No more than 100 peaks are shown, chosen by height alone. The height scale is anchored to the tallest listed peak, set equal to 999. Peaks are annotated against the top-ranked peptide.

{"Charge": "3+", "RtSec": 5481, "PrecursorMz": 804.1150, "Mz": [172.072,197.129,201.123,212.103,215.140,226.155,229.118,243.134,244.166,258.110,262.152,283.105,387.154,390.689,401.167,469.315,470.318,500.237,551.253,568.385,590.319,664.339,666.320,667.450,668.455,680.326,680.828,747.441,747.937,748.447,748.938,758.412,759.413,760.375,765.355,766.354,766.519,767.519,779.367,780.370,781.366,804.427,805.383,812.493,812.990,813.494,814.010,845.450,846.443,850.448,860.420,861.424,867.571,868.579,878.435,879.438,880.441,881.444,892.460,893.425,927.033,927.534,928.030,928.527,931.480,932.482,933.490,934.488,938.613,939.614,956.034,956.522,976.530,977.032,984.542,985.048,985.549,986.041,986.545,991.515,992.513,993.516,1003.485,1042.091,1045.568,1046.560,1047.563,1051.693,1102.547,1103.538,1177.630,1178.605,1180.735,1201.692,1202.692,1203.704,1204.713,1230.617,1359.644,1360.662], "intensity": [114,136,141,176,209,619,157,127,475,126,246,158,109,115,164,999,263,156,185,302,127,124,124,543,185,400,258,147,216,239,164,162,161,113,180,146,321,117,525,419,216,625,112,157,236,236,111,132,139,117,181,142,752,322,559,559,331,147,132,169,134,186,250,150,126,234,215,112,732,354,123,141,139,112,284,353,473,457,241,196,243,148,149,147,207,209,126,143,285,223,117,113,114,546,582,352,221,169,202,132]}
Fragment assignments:
201.123: a(2)
226.155: y(2)-H2O
229.118: b(2)
244.166: y(2)
387.154: DGDV internal
401.167: b(4)
469.315: y(4)
470.318: y(4) iso1
500.237: b(5)
568.385: y(5)
667.450: y(6)
668.455: y(6) iso1
680.326: b(12)^2+
680.828: b(12)^2+ iso1
766.519: y(7)
767.519: y(7) iso1
867.571: y(8)
868.579: y(8) iso1
938.613: y(9)
939.614: y(9) iso1
1003.485: b(9)
1051.693: y(10)
1102.547: b(10)
1180.735: y(11)
1230.617: b(11)
1359.644: b(12)
Candidate: LDGDVLM(ox)KDVQEIATVVVPKPK (confidence 99%)
Bonds covered: 14 of 21
From protein: Protein LLP homolog (LLPH, Q9BRT6)
Location: 35-56

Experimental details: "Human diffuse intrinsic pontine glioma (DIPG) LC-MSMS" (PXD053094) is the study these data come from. The sample is from Homo sapiens. The study examines how H3.3K27M oncohistones drive CREB5/ID1 expression to sustain stem-like states in diffuse intrinsic pontine glioma cells, and how CREB5 cooperates with BRG1. Flag-tag immunoprecipitation coupled with mass spectrometry was used to identify interaction partners of a Flag-tagged bait, compared with an empty-vector control. The sample: material: anti-Flag immunoprecipitate from whole-cell lysate; extract: Flag affinity pull-down, SDS-PAGE gel bands. Protein cleavage by trypsin. Spectra from Q Exactive HF, fragmentation method HCD.